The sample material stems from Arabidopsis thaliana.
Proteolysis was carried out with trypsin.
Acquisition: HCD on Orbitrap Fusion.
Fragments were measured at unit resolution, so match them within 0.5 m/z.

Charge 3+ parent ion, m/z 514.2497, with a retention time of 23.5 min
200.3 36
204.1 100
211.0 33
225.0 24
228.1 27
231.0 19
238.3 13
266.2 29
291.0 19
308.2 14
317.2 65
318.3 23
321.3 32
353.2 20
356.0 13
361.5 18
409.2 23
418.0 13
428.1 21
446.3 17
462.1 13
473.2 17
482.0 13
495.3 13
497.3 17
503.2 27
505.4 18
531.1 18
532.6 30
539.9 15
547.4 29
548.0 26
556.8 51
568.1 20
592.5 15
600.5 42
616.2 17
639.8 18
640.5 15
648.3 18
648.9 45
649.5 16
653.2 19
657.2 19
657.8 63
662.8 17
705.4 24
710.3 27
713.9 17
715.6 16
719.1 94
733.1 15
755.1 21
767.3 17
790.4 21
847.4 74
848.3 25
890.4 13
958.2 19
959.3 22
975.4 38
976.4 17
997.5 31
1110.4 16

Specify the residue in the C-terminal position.
Lysine, i.e. K.

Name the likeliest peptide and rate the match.
NLNSHQGGGETEIGK (prob. 99%)

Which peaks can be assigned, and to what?
204.1 = y_2 +GK; 317.2 = y_3 +I; 446.3 = y_4 +E; 547.4 = y_5 +T; 790.4 = y_8 +GGE; 847.4 = y_9 +G; 975.4 = y_10 +Q; 556.8 = y_11^2 +H; 600.5 = y_12^2 +S; 713.9 = y_14^2 +LN; 228.1 = b_2 +NL; 848.3 = y_9 M+1; 976.4 = y_10 M+1

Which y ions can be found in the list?
y2, y3, y4, y5, y8, y9, y10, y11, y12 and y14.

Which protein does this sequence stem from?
Autophagy-related protein 18h (ATG18H, Q8H1Q5), residues 707 to 721; it is shared, with other genes numbering 1.

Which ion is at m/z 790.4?
m/z 790.4 is due to y_8, that is, the last 8 residues (GGETEIGK), charge 1+.

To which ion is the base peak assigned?
m/z 204.1 is assigned as y_2, that is, the last 2 residues (GK), charge 1+.